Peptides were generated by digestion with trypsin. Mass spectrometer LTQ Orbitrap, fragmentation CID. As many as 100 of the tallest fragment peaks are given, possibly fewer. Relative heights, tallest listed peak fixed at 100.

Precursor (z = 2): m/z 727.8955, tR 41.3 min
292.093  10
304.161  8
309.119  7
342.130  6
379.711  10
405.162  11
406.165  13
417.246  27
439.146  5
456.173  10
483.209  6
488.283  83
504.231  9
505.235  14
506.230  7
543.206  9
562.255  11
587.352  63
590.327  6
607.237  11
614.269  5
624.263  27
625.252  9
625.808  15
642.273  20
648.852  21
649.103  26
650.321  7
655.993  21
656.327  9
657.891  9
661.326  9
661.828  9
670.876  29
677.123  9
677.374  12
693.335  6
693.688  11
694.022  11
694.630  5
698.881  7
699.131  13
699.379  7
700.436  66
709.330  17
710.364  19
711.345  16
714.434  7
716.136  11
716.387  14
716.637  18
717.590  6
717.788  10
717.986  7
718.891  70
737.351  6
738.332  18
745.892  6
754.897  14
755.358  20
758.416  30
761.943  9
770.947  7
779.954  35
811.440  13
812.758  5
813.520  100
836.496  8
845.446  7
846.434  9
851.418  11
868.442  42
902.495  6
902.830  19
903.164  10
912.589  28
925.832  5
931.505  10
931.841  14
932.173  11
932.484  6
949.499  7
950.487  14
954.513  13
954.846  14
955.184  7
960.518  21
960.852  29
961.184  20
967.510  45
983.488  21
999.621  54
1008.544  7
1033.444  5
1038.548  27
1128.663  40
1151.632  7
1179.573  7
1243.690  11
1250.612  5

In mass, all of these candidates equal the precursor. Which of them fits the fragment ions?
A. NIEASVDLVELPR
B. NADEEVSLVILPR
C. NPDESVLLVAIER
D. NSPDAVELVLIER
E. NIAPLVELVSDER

Final answer: C, NPDESVLLVAIER. b and y ions matched to peaks: 1 for A, 1 for B, 19 for C, 5 for D and 4 for E.

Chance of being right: 0.99
Labelled peaks: 304.161 y2 | 309.119 b3-H2O | 342.130 internal PDE | 417.246 y3 | 439.146 b4-NH3 | 456.173 b4 | 488.283 y4 | 543.206 b5 | 587.352 y5 | 624.263 b6-H2O | 625.252 b6-NH3 | 642.273 b6 | 670.876 y12²⁺ | 700.436 y6 | 718.891 prec-H2O²⁺ | 737.351 b7-H2O | 738.332 b7-NH3 | 755.358 b7 | 813.520 y7 | 851.418 b8-NH3 | 868.442 b8 | 912.589 y8 | 949.499 b9-H2O | 950.487 b9-NH3 | 967.510 b9 | 999.621 y9 | 1038.548 b10 | 1128.663 y10 | 1151.632 b11 | 1243.690 y11